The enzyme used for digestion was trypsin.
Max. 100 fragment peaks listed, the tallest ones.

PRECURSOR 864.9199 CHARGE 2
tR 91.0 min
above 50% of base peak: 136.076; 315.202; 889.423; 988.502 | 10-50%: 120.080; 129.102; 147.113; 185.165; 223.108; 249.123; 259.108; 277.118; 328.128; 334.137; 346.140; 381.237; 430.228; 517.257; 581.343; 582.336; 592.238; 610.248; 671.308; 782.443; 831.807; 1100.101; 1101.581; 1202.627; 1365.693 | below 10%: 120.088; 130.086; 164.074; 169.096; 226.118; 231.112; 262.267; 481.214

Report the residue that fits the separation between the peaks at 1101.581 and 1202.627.
Spacing 101.046 -> threonine (T), residue mass 101.048.

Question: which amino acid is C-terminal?
Lysine [K].

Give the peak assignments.
147.113 → y1 +K
315.202 → y3 +PA
430.228 → y4 +D
517.257 → y5 +S
889.423 → y9
988.502 → y10 +V
1101.581 → y11 +I
1202.627 → y12 +T
1365.693 → y13 +Y
277.118 → b2 +EF
129.102 → y1-H2O
130.086 → y1-NH3
259.108 → b2-H2O
346.140 → b3-H2O
610.248 → b5-H2O
249.123 → a2
169.096 → int(PA)
120.080 → Imm-F
136.076 → Imm-Y

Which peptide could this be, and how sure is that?
EFSYTIVGSVESDPAK
Conf.: very high, 99%

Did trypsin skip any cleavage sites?
No site was missed.

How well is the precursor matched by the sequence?
Calculation gives m/z 864.9200, hence an error of -0.1 ppm.

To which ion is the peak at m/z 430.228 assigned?
m/z 430.228 is y4: the last 4 residues (DPAK), charge 1+.

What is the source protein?
Transcription elongation factor GreA (greA, P64275, Helicobacter pylori), residues 101 to 116.